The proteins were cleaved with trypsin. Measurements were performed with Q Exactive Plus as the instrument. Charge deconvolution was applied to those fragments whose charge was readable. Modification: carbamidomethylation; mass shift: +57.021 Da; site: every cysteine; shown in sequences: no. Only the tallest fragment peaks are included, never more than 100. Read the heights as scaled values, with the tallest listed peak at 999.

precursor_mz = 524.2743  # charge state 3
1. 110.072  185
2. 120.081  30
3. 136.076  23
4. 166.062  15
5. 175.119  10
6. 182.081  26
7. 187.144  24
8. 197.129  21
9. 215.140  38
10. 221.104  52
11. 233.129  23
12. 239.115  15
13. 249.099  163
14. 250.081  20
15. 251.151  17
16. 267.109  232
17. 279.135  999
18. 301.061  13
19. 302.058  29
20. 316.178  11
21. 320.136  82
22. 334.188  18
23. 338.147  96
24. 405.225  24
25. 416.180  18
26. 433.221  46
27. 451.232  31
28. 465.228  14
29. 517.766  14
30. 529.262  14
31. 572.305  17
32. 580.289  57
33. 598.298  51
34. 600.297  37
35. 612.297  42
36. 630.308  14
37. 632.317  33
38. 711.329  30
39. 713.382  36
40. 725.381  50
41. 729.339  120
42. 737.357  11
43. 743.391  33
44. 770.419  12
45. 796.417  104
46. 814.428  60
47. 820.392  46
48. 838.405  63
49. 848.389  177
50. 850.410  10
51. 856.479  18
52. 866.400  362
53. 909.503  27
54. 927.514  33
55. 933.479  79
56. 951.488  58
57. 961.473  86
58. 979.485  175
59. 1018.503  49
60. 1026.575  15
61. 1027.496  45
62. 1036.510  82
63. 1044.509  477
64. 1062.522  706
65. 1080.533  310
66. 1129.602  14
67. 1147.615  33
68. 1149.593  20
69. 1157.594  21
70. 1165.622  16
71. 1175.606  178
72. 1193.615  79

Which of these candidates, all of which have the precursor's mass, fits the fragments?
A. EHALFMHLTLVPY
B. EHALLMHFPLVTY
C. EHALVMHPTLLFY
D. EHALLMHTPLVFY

Option A.

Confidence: 0.99
Labelled peaks: [(182.081, "y1+"), (279.135, "y2+"), (267.109, "b2+"), (338.147, "b3+"), (451.232, "b4+"), (598.298, "b5+"), (729.339, "b6+"), (866.400, "b7+"), (979.485, "b8+"), (1080.533, "b9+"), (1193.615, "b10+"), (249.099, "b2-H2O+"), (320.136, "b3-H2O+"), (433.221, "b4-H2O+"), (580.289, "b5-H2O+"), (711.329, "b6-H2O+"), (848.389, "b7-H2O+"), (961.473, "b8-H2O+"), (1062.522, "b9-H2O+"), (1175.606, "b10-H2O+"), (239.115, "a2+"), (838.405, "a7+"), (951.488, "a8+"), (1165.622, "a10+"), (187.144, "internal-LT-CO"), (197.129, "internal-VP"), (215.140, "internal-LT"), (251.151, "internal-HL"), (529.262, "internal-LFMH"), (110.072, "imm H"), (120.081, "imm F"), (136.076, "imm Y")]